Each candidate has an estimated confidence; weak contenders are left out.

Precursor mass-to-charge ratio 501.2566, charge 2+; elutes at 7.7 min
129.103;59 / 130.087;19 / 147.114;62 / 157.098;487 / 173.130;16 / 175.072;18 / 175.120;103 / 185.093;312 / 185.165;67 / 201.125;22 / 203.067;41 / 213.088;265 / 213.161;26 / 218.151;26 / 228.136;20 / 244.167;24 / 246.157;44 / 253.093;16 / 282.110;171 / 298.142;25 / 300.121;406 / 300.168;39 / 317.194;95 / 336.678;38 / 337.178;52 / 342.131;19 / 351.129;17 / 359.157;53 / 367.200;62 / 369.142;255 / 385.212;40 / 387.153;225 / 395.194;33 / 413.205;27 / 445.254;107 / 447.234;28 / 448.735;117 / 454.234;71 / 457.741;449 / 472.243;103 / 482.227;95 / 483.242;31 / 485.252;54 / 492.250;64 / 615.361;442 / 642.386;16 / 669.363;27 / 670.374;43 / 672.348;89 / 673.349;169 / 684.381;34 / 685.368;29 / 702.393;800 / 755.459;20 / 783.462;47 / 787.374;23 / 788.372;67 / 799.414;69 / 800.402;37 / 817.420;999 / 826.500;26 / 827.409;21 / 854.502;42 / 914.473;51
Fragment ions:
* 817.420 = y8
* 702.393 = y7
* 157.098 = a2
* 457.741 = y9 2+
* 615.361 = y6
* 300.121 = b3
* 185.093 = b2
* 213.088 = int. PD
* 369.142 = b4-H2O
* 387.153 = b4
* 282.110 = b3-H2O
* 448.735 = y9-H2O 2+
* 445.254 = y4
* 175.120 = y1
* 317.194 = y3
* 482.227 = b5-H2O
* 799.414 = y8-H2O
* 492.250 = parent-H2O 2+
* 485.252 = y5-NH3
* 359.157 = a4
* 914.473 = y9
* 246.157 = y2
* 203.067 = int. DS
* 300.168 = y3-NH3
* 684.381 = y7-H2O
* 685.368 = y7-NH3
* 413.205 = int. PDSI
* 201.125 = int. SI
* 175.072 = int. DS-CO
* 173.130 = int. SI-CO
Sequences that fit:
1. SPDSIGQAAR (almost certain, 99%)
Modifications: none
Monoisotopic mass: 1000.4938 Da
Precursor mass error: +4.9 ppm
Cleavages seen: 8 of 9
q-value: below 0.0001
From protein: PIN domain protein (DEACI_1044, A0A8S0WWM7)
Residues: 43-52
Protein's organism: Acididesulfobacillus acetoxydans
Observed mass: 1000.499 Da

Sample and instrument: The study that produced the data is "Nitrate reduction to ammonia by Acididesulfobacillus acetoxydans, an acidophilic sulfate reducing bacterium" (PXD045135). The sample material stems from Acididesulfobacillus acetoxydans. Sample conditions: strain: DSM 29876; material: cells; medium: anoxic basal medium with glycerol and yeast extract; time: mid-exponential phase; treatment: sulfate as electron acceptor (20 mM sulfate). Protease used: trypsin. Fragmentation: HCD; instrument: Orbitrap Exploris 480.